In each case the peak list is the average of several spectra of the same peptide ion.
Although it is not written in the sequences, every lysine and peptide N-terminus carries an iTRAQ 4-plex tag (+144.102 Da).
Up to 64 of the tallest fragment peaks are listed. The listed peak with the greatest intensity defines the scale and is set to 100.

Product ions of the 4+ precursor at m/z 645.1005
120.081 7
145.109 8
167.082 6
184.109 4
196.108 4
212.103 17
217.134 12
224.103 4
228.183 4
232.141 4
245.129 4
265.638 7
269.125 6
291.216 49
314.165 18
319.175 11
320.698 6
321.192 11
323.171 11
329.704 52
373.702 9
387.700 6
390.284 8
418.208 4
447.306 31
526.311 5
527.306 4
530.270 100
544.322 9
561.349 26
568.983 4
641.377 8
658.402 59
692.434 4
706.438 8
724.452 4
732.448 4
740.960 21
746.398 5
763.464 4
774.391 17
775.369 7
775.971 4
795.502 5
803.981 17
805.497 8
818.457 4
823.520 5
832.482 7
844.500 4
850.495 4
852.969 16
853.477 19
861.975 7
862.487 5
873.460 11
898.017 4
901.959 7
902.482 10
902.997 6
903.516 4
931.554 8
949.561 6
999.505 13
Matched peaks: 291.22 -> y1; 390.28 -> y2; 447.31 -> y3; 561.35 -> y4; 658.40 -> y5; 329.70 -> y5^2; 844.50 -> y7; 692.43 -> y11^2; 740.96 -> y12^2; 852.97 -> y14^2; 568.98 -> y14^3; 232.14 -> b1; 319.18 -> b2; 530.27 -> b4; 774.39 -> b6; 873.46 -> b7; 544.32 -> y4-NH3; 641.38 -> y5-NH3; 321.19 -> y5-NH3^2; 732.45 -> y12-NH3^2; 803.98 -> y14-H3PO4^2; 999.51 -> b9-H3PO4; 818.46 -> b14-H3PO4^2; 861.98 -> b15-H3PO4^2; 901.96 -> b15-H2O^2; 746.40 -> a6; 184.11 -> PN-CO internal; 212.10 -> PN internal; 217.13 -> PF-CO internal; 245.13 -> PF internal; 269.13 -> PNG internal; 724.45 -> PPKGLS internal; 120.08 -> immonium F; 145.11 -> intact tag; 853.48 -> y14^2 13C; 862.49 -> b15-H3PO4^2 13C
Rank 1: SSPNPFVGS[Phospho]PPKGLSVPNGVK
Certainty: firm
Molecular formula: C105[13C]9H186N28[15N]3O34P; Share of listed intensity explained: 77%; Cleavages seen: 13 of 20; Species: Mus musculus

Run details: Species sampled: Mus musculus. For these spectra the fragmentation method was HCD.